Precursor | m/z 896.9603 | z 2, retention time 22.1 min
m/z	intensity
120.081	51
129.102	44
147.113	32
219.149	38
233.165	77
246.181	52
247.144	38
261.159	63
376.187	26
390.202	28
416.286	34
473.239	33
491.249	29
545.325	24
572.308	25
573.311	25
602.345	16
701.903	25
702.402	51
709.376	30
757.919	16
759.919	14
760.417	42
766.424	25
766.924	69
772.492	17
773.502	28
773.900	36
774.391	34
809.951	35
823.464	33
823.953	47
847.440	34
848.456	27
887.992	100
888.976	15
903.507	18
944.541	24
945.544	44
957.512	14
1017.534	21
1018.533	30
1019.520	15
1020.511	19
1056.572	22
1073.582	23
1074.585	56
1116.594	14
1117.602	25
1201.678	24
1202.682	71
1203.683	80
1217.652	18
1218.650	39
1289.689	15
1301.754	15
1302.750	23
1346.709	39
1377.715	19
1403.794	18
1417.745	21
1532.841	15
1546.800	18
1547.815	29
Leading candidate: VFEAGATVDEN[Deamidated]TLRAAK
Assignment confidence: 70%
Other possibilities: something unlisted [30%]
Matched peaks: imm(F) (120.081), y1 (147.113), a2 (219.149), b2 (247.144), b3 (376.187), y14²⁺ (709.376), y15²⁺ (773.900), y16²⁺ (847.440), y8 (903.507), y9 (1018.533), y10 (1117.602), y11 (1218.650), y12 (1289.689), y13 (1346.709), y14 (1417.745), y15 (1546.800), y15 M+1 (1547.815)

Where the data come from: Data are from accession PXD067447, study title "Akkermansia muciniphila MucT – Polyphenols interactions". The sample was obtained from Akkermansia muciniphila ATCC BAA-835. Recorded for this sample: strain: MucT (ATCC BAA-835); material: cells; medium: basal medium; treatment: vehicle control; time: 21 h. Digestion of the proteins employed trypsin. Note that the data were acquired on Orbitrap Exploris 480 with HCD fragmentation.